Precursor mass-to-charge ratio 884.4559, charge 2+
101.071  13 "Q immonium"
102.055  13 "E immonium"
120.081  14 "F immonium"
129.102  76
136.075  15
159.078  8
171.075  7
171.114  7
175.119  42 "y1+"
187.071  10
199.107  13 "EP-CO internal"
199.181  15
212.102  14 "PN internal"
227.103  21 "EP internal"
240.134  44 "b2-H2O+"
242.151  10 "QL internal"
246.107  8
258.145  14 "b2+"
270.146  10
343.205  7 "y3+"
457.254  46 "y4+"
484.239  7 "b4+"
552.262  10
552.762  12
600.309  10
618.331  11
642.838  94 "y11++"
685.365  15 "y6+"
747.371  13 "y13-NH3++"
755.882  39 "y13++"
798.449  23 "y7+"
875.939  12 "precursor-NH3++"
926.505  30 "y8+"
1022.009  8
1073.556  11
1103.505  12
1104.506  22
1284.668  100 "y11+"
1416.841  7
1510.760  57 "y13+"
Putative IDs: {"KEPEPNFQLLDNPAR": "high"}
Modified residues: none | Monoisotopic mass: 1766.8951 Da | Mass error: +1.2 ppm | Share of listed intensity explained: 71% | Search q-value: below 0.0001 | Organism: Homo sapiens | Observed mass: 1766.897 Da | Stretches of unproven order: K1-E2, P3-E4, P5-F7, L10-D11, P13-A14

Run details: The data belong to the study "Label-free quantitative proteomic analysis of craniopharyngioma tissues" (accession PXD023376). The sample comes from Homo sapiens. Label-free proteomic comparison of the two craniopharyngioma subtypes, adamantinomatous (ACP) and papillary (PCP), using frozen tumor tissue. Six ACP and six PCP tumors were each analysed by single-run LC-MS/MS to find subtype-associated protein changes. Recorded for this sample: material: tumor tissue; clinical group: papillary craniopharyngioma. The protein sample was treated with trypsin for digestion. Instrument: Q Exactive Plus; fragmentation: HCD.